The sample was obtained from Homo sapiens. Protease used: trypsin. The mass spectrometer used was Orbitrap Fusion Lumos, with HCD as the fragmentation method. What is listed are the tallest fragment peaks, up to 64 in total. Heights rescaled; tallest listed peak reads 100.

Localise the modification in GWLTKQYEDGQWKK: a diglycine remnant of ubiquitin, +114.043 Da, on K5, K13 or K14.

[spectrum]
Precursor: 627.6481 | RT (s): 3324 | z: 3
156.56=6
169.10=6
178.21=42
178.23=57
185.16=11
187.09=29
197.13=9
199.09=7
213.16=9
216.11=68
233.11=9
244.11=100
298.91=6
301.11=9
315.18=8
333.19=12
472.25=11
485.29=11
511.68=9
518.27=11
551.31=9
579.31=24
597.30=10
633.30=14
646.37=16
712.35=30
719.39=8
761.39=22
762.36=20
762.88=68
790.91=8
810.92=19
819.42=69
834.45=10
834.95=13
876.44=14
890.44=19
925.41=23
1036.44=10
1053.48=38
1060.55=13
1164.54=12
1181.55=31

Localization to K5 is in line with y6 at 761.39, y7 at 890.44 and y9 at 1181.55; localization to K13 is not. For y6 at 761.39, y7 at 890.44 and y9 at 1181.55, K5 gives a match and placement on K14 gives none. Position of the modification: K5. Written out: GWLTK[+114.0429]QYEDGQWKK.

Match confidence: 98%
Annotation: 216.11 a2; 244.11 b2; 301.11 internal DGQ; 315.18 internal WK; 472.25 internal TK[+114.0429]Q; 646.37 y5; 712.35 y10(2+); 761.39 y6; 762.88 y11(2+); 819.42 y12(2+); 890.44 y7; 1164.54 y9-17; 1181.55 y9